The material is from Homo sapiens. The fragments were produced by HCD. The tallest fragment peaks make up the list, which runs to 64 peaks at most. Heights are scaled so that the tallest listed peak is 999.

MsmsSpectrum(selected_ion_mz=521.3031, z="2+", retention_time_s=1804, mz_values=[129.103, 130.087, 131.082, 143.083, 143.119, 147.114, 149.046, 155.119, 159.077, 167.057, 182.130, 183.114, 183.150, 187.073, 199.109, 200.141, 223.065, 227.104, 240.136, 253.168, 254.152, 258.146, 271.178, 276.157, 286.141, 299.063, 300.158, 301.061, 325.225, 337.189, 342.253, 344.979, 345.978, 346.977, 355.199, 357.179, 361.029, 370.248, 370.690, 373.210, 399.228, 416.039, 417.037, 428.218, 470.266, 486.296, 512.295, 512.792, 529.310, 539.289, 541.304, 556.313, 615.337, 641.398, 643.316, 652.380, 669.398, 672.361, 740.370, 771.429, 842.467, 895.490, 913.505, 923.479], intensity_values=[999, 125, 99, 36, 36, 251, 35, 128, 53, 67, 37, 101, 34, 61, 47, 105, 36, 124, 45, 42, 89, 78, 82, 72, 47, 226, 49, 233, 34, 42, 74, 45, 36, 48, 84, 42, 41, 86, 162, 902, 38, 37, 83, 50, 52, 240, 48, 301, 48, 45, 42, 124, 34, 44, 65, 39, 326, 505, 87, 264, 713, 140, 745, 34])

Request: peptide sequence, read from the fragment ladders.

Precursor at m/z 521.3031 and 2+, hence neutral mass 1040.592 Da.

y ladder, read from the C-terminal end, beginning with water plus a proton (19.018):
y1 147.114: +128.096 = K
y2 276.157: +129.043 = E
y3 373.210: +97.053 = P
y4 486.296: +113.086 = L/I
y5 615.337: +129.041 = E
y6 672.361: +57.024 = G
y7 771.429: +99.068 = V
y8 842.467: +71.038 = A
y9 913.505: +71.038 = A
From the end of the y ladder to the whole peptide (MH+): 128.09 = K

b ladder (N-terminus first), start = proton (1.007):
b2 200.141: +199.134 = a gap consistent with A + K
b3 271.178: +71.037 = A
b4 370.248: +99.070 = V
b? 556.313: +186.065 = a gap consistent with W, or A + D, or E + G
b? 669.398: +113.085 = L/I
b? 895.490: +226.092 = a gap consistent with E + P
The last b ion falls 128.10 short of MH+ minus water, which corresponds to K

The sequence assigned to this spectrum is KAAVGELPEK, and its computed mass is 1040.587 Da. Caveat: nothing in these steps tells L from I.

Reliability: 0.99
Ions assigned:
147.11 → y1
276.16 → y2
373.21 → y3
486.30 → y4
615.34 → y5
672.36 → y6
771.43 → y7
842.47 → y8
913.51 → y9
200.14 → b2
271.18 → b3
370.25 → b4
556.31 → b6
669.40 → b7
895.49 → b9
129.10 → y1-H2O
130.09 → y1-NH3
258.15 → y2-H2O
355.20 → y3-H2O
182.13 → b2-H2O
183.11 → b2-NH3
253.17 → b3-H2O
254.15 → b3-NH3
539.29 → b6-NH3
342.25 → a4
641.40 → a7
512.30 → precursor-H2O(2+)
512.79 → precursor-NH3(2+)
143.08 → internal AA
159.08 → internal GE-CO
187.07 → internal GE
199.11 → internal PE-CO
227.10 → internal PE
286.14 → internal VGE
300.16 → internal GEL
357.18 → internal AVGE
399.23 → internal VGEL